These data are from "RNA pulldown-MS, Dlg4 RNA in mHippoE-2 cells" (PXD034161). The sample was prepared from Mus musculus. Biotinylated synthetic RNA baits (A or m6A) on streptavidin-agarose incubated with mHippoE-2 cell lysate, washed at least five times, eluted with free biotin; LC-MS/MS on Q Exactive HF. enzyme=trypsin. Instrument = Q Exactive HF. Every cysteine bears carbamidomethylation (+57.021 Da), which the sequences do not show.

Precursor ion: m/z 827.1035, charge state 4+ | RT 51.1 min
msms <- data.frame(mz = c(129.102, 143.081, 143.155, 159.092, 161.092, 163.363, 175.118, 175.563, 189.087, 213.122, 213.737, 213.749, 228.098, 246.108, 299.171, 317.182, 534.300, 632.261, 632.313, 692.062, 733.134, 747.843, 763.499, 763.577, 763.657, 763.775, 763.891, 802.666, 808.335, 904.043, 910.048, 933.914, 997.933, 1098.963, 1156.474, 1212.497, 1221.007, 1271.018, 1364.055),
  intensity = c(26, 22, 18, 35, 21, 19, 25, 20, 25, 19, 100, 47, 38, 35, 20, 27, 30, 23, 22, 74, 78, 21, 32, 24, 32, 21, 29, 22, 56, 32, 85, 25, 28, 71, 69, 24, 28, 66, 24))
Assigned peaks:
mz,ion
175.118,y1 +R
534.300,y5
747.843,y13^2
997.933,y17^2
1098.963,y19^2 +SD
1271.018,y22^2 +TQD
1364.055,y23^2 +W
189.087,b2 +ST
246.108,b3 +G
1156.474,b20^2
228.098,b3-H2O
161.092,a2
159.092,imm W
Potential peptides:
- STGVSFWTQDSDENEQERQSDTEDGSSKR (confidence 0.90)
Modifications: none
Formula: C132H201N41O59
Theoretical neutral mass: 3304.3988 Da
Error: -4.2 ppm
Matched intensity: 35%
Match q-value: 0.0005
Source protein: Protein phosphatase 1 regulatory subunit 12A (Ppp1r12a, Q9DBR7)
Location: 851-879
Protein's organism: Mus musculus
Measured neutral mass: 3304.385 Da
Order not shown by the fragments: S1-T2, V4-F6, T8-D10, S11-D12, E13-Q16, E17-S20, D21-D24, G25-K28